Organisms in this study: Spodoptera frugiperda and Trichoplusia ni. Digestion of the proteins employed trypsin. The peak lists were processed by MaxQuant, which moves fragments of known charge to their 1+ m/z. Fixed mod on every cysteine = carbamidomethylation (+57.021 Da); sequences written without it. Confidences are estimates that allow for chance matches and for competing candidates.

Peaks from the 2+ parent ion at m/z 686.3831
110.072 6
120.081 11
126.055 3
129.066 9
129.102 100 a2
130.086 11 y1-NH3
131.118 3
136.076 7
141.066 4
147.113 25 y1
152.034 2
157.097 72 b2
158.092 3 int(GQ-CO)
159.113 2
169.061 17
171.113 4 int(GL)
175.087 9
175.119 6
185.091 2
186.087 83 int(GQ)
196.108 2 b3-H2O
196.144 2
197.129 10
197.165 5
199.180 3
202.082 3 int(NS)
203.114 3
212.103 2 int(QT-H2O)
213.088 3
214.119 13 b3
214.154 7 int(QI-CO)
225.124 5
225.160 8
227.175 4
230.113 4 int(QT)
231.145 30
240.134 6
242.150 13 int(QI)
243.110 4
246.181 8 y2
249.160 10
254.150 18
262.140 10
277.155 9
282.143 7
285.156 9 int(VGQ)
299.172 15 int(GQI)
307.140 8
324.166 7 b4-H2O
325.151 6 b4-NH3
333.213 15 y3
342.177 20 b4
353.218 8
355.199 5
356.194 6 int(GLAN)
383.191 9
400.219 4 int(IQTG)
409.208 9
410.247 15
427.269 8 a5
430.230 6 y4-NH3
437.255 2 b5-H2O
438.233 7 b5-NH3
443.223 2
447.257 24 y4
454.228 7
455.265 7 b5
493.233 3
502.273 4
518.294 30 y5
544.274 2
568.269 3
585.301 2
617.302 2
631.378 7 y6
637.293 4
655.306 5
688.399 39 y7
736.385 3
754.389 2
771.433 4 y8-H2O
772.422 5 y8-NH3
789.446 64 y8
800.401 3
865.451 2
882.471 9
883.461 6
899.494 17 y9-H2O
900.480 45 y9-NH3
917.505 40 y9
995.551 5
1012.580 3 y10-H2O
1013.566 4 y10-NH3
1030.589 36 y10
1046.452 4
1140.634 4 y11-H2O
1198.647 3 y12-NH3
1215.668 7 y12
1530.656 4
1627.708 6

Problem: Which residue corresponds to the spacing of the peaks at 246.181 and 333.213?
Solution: The gap amounts to 87.032; the matching residue is serine (S) at residue mass 87.032.

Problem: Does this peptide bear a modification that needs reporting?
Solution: No, none to report.

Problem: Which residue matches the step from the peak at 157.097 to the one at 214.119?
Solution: Measured gap 57.022 versus residue mass 57.021: a match to glycine (G).

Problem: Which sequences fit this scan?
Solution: GVGQIQTGLANSVK (0.99)

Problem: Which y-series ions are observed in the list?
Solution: y1, y2, y3, y4, y5, y6, y7, y8, y9, y10 and y12.

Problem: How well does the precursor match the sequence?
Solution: m/z calculated: 686.3832. Resulting error: -0.1 ppm.

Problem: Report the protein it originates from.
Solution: Trifunctional enzyme subunit alpha, mitochondrial (SFRICE_012234, A0A2H1WAM2, Spodoptera frugiperda), residues 834 to 847 (shared; other genes: 1).

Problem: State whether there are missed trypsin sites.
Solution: There are none.